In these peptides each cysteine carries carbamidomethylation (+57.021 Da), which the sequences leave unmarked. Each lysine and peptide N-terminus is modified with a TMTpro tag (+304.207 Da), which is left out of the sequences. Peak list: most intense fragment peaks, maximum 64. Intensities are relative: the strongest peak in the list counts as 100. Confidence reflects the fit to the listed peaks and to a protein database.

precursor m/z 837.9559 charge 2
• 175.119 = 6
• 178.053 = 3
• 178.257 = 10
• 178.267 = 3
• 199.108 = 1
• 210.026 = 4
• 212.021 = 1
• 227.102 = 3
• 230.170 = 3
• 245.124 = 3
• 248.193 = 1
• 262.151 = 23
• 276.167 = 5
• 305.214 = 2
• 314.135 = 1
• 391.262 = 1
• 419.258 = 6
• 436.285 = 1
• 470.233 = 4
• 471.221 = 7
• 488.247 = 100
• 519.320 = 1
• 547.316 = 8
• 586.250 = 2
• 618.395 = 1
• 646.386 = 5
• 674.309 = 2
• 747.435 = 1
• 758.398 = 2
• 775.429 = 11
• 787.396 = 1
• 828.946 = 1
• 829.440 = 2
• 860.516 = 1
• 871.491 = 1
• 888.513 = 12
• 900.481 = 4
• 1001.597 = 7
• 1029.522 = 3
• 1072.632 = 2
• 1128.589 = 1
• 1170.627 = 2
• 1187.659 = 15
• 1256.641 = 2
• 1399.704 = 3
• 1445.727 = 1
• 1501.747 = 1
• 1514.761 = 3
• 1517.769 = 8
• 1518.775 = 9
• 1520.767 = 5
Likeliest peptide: NQVELIADPESR
Conf.: high
Calculated mass: 1673.8909 Da; Intensity explained: 80%; Bond coverage: 10 of 11; Organism: Mus musculus; Residues whose order the peaks leave open: P9-E10
Labelled peaks: 175.119 (y1) | 199.108 (internal PE-CO) | 227.102 (internal PE) | 245.124 (y2-NH3) | 262.151 (y2) | 305.214 (whole tag) | 314.135 (internal PES) | 391.262 (a1) | 419.258 (b1) | 470.233 (y4-H2O) | 471.221 (y4-NH3) | 488.247 (y4) | 519.320 (a2) | 547.316 (b2) | 586.250 (y5-NH3) | 618.395 (a3) | 646.386 (b3) | 674.309 (y6) | 747.435 (a4) | 758.398 (b4-NH3) | 775.429 (b4) | 787.396 (y7) | 828.946 (parent-H2O++) | 829.440 (parent-NH3++) | 860.516 (a5) | 871.491 (b5-NH3) | 888.513 (b5) | 900.481 (y8) | 1001.597 (b6) | 1029.522 (y9) | 1072.632 (b7) | 1128.589 (y10) | 1170.627 (b8-NH3) | 1187.659 (b8) | 1256.641 (y11)

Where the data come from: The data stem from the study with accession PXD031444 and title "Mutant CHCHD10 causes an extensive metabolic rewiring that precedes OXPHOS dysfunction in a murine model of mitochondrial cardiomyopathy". The analysed material came from Mus musculus. Recorded for this sample: material: heart. Enzyme used for proteolysis: trypsin. Instrument: Orbitrap Fusion Lumos, HCD.